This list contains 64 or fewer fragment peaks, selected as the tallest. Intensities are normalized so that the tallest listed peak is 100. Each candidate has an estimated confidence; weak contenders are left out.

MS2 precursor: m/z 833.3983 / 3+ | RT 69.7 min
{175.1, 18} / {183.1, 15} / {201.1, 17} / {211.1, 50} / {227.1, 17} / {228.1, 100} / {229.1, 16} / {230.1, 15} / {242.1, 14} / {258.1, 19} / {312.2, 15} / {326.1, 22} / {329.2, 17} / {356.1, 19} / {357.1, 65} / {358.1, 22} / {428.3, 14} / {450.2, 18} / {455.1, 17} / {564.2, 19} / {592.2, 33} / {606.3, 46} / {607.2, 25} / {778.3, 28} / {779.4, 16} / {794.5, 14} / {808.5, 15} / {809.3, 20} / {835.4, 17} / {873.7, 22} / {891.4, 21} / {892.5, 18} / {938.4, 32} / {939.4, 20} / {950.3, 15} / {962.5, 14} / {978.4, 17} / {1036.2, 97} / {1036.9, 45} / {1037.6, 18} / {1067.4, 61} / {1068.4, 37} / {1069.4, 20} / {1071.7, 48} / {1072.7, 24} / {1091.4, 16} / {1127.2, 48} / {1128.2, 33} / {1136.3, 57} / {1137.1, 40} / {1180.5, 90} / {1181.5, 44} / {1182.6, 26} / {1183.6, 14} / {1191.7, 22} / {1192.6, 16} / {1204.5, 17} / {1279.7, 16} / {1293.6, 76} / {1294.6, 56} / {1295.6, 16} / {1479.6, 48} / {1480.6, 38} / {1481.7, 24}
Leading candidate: VQEAPIDEHWIIECNDGVFQR (firm)
Chemical formula: C110H164N30O35S | Theoretical neutral mass: 2497.1696 Da | Error: +1.4 ppm | Share of listed intensity explained: 56% | From protein: Guanidinoacetate N-methyltransferase (GAMT, Q14353) | Position in protein: 78-98
Fragment ions:
mz,ion
175.1,y1
228.1,b2
329.2,a3
357.1,b3
358.1,b3+i
428.3,b4
450.2,y3
606.3,y5
809.3,y13²⁺
835.4,y7
873.7,y14²⁺
938.4,y8
939.4,y8+i
978.4,y16-H2O²⁺
1036.2,y17²⁺
1067.4,y9
1068.4,y9+i
1071.7,y18²⁺
1136.3,y19²⁺
1180.5,y10
1181.5,y10+i
1293.6,y11
1294.6,y11+i
1479.6,y12
1480.6,y12+i

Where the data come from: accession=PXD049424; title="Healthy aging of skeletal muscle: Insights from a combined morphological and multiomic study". Derived from Homo sapiens. Recorded for this sample: material: skeletal muscle biopsy; clinical group: healthy (no neuromuscular disorder); extract: whole tissue protein lysate, tryptic digest. Digestion of the proteins employed trypsin. Spectra were acquired by HCD fragmentation; the instrument was Orbitrap Fusion Lumos. Low-resolution MS/MS; allow 0.5 m/z on fragment masses.